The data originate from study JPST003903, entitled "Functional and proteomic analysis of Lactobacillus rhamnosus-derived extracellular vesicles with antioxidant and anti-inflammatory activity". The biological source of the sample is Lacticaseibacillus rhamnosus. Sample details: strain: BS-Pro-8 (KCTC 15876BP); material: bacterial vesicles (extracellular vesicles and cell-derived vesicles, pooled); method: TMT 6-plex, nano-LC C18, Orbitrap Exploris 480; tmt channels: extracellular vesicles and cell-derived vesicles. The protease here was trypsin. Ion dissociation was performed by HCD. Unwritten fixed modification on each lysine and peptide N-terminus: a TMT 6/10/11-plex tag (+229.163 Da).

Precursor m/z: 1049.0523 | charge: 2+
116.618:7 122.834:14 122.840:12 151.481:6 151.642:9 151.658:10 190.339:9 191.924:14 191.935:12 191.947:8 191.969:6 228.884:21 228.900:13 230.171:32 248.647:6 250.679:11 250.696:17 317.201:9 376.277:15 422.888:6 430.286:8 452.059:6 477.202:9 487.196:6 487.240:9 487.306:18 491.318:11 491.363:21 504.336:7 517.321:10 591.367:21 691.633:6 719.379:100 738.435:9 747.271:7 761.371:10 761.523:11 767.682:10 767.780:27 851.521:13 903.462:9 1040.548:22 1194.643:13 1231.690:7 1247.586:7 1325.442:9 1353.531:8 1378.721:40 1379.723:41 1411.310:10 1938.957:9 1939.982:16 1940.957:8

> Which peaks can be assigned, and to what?
376.277 is y_1+; 504.336 is y_2+; 591.367 is y_3+; 738.435 is y_4+; 851.521 is y_5+; 1194.643 is y_8+; 1378.721 is y_10+; 317.201 is b_1+; 430.286 is b_2+; 517.321 is b_3+; 719.379 is b_5+; 903.462 is b_7+; 487.306 is y_2-NH3+; 1040.548 is precursor-NH3++; 230.171 is whole tag; 1379.723 is y_10+ M+1

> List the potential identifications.
SLSSDPSPMDLFSQK [high]

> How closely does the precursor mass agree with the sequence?
From the calculated m/z, 1049.0506, an error of +1.7 ppm follows.